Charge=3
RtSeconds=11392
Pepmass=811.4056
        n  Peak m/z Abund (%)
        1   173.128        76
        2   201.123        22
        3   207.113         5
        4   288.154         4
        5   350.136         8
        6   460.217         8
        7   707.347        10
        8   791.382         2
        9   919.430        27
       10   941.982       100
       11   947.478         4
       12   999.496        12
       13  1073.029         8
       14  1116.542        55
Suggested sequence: SISFDPNLRPSLWPDQSSMVR 0.90
Modified residues: none; Precursor mass error: -0.2 ppm; Explained intensity: 97%; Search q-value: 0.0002; Protein match: 2-ketogluconokinase (kguK, Q88HH9); Location: 162-182; Organism: Pseudomonas putida; Residues the ladder does not order: S1-I2, P6-W13, P14-D15, Q16-R21
What each peak is: a2 173.128; b2 201.123; b3 288.154; internal SFD 350.136; y8²⁺ 460.217; y6 707.347; y8 919.430; y16²⁺ 941.982; y17²⁺ 999.496; y18²⁺ 1073.029; y19²⁺ 1116.542

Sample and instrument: Source organism: Pseudomonas putida KT2440. Cells grown in M9 glucose + casamino acids to mid-log (OD580 ~1.0); whole-cell proteome trypsin digested; label-free LC-MS/MS on Agilent 1200 nanoLC with LTQ Orbitrap XL; MaxQuant/Perseus quantification. Sample details: strain: PaW85 (KT2440 isogenic); material: whole cells; genotype: truA deletion; medium: M9 glucose + casamino acids; time: mid-log phase. Digested with trypsin. The spectra were recorded on LTQ Orbitrap XL.